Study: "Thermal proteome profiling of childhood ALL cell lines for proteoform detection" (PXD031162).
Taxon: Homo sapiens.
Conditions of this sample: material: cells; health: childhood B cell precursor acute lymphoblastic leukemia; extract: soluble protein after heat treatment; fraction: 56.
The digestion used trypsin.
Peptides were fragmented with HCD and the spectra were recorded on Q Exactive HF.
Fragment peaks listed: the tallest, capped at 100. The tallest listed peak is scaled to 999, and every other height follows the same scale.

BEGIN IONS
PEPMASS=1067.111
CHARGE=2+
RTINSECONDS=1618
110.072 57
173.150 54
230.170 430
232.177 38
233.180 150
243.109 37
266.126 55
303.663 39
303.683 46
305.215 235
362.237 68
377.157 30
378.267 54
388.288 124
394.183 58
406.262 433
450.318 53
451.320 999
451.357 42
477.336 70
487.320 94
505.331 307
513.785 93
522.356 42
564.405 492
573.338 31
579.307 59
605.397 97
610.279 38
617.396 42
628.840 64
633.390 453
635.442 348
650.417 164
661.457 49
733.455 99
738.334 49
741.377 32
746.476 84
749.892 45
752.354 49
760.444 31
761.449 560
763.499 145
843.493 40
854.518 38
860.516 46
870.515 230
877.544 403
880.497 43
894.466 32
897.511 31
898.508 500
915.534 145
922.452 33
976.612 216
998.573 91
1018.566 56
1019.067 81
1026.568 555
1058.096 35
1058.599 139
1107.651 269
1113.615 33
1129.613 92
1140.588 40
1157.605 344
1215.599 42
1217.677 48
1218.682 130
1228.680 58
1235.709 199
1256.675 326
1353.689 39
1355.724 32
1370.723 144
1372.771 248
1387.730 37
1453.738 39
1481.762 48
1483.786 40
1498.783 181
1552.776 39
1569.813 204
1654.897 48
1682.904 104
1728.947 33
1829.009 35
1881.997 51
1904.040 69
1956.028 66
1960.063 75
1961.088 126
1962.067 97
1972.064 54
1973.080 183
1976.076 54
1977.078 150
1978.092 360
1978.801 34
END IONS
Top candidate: [+304.2071]-TVQQHQMVNQALK[+304.2071], secure, 99%
Mods: a TMTpro tag on the N-terminus and a TMTpro tag on K13; Calculated monoisotopic mass: 2132.2021 Da; Matched intensity: 73%; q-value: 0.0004; Protein's organism: Homo sapiens; Precursor neutral mass: 2132.207 Da
Labelled peaks:
| m/z | ion |
|---|---|
| 110.072 | imm(H) |
| 243.109 | internal NQ |
| 266.126 | internal QH |
| 305.215 | intact tag |
| 378.267 | a1 |
| 394.183 | internal QQH |
| 406.262 | b1 |
| 451.320 | y1 |
| 477.336 | a2 |
| 487.320 | b2-H2O |
| 505.331 | b2 |
| 513.785 | b6(2+) |
| 564.405 | y2 |
| 579.307 | b7(2+) |
| 605.397 | a3 |
| 628.840 | b8(2+) |
| 633.390 | b3 |
| 635.442 | y3 |
| 733.455 | a4 |
| 741.377 | b10-NH3(2+) |
| 746.476 | y4-NH3 |
| 749.892 | b10(2+) |
| 761.449 | b4 |
| 763.499 | y4 |
| 860.516 | y5-NH3 |
| 870.515 | a5 |
| 877.544 | y5 |
| 880.497 | b5-H2O |
| 898.508 | b5 |
| 976.612 | y6 |
| 998.573 | a6 |
| 1026.568 | b6 |
| 1058.096 | precursor-H2O(2+) |
| 1058.599 | precursor-NH3(2+) |
| 1107.651 | y7 |
| 1129.613 | a7 |
| 1140.588 | b7-NH3 |
| 1157.605 | b7 |
| 1218.682 | y8-NH3 |
| 1228.680 | a8 |
| 1235.709 | y8 |
| 1256.675 | b8 |
| 1353.689 | b9-NH3 |
| 1370.723 | b9 |
| 1372.771 | y9 |
| 1481.762 | b10-NH3 |
| 1498.783 | b10 |
| 1552.776 | b11-NH3 |
| 1569.813 | b11 |
| 1654.897 | a12 |
| 1682.904 | b12 |